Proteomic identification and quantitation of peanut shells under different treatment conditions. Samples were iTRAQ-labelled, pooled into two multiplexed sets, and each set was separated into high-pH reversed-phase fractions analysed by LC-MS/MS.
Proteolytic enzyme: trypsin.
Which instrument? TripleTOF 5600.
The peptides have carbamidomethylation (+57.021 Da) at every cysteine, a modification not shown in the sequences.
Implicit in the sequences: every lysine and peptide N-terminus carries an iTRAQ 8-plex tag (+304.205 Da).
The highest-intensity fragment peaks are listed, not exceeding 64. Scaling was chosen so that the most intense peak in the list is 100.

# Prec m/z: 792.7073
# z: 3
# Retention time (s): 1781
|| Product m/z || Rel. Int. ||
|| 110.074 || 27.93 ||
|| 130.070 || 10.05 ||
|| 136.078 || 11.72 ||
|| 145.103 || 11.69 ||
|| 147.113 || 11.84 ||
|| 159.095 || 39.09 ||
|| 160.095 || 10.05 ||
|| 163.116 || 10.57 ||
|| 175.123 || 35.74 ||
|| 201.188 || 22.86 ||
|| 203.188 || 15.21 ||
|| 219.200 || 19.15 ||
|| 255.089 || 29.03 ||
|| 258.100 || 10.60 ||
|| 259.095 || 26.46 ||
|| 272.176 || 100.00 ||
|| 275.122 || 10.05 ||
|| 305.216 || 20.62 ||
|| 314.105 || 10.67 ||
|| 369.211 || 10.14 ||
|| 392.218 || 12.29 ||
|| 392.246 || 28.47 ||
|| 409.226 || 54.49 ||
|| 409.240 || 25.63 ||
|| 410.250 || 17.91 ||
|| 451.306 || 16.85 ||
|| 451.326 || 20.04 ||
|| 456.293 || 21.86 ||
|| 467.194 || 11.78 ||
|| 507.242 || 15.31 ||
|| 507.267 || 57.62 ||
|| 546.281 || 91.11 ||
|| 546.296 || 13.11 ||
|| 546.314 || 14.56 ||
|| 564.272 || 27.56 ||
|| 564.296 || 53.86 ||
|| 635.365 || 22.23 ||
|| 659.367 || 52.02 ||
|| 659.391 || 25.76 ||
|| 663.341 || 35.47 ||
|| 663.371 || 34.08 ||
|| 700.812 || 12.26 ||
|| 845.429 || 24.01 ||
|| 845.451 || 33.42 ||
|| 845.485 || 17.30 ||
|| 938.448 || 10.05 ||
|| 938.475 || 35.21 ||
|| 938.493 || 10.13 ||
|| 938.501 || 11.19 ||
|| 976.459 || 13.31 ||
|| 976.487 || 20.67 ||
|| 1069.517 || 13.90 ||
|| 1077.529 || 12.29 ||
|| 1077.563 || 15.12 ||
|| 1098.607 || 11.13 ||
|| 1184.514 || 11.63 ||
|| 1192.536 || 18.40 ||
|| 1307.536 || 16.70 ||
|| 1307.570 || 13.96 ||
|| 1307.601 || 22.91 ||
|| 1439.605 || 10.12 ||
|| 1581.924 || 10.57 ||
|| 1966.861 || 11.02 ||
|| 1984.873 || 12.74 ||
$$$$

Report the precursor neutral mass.
That works out to 2375.100 Da: (m/z − 1.00728) × 3.

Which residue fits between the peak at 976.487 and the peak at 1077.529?
Between the peaks lies a gap of 101.042, matching threonine (T), for which the residue mass is 101.048.

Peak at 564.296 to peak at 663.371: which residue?
A residue mass of 99.068, that of valine (V), matches the observed gap of 99.075.

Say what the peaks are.
272.18 y2, 409.23 y3, 546.30 y4, 659.37 y5, 845.45 y6, 976.49 y7, 1077.53 y8, 1307.60 y10, 1984.87 y16, 392.25 b1, 507.27 b2, 564.30 b3, 663.37 b4, 938.49 b6, 1069.52 b7, 1966.86 y16-H2O, 546.28 b3-H2O, 635.37 a4, 275.12 int(HH), 110.07 Imm-H

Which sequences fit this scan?
SN[Deamidated]GVQFMDDTMWLHHPR (very high, 99%)

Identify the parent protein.
Uncharacterized protein (Ahy_A05g021779, A0A445CYG4), residues 121 to 137 (not unique: other genes encoding it, 1).

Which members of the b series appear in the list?
b1, b2, b3, b4, b6 and b7.